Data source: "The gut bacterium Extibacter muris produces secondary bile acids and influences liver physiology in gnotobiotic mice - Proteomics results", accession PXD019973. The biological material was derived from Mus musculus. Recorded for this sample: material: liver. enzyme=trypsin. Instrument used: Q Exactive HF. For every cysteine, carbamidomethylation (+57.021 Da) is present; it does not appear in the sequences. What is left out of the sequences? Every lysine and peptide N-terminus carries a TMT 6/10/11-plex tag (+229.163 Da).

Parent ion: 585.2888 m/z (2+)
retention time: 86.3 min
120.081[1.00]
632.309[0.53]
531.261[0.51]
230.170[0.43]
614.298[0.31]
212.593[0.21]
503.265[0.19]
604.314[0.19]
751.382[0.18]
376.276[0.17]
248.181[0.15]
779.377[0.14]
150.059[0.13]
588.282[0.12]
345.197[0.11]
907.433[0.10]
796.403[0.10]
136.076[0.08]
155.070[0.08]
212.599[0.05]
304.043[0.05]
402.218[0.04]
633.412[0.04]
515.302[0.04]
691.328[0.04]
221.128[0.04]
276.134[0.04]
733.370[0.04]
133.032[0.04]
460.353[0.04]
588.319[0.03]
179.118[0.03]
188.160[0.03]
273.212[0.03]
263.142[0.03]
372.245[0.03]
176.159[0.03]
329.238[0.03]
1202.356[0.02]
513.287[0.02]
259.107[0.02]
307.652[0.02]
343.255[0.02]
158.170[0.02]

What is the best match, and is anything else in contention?
DGETFQLM (confidence 0.99)

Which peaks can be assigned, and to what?
imm F = 120.081, b4 = 632.309, b3 = 531.261, whole tag = 230.170, b4-18 = 614.298, a3 = 503.265, a4 = 604.314, a5 = 751.382, b5 = 779.377, y1 = 150.059, b1 = 345.197, b6 = 907.433, b2 = 402.218, internal FQ = 276.134, y2 = 263.142

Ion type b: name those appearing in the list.
b1, b2, b3, b4, b5 and b6.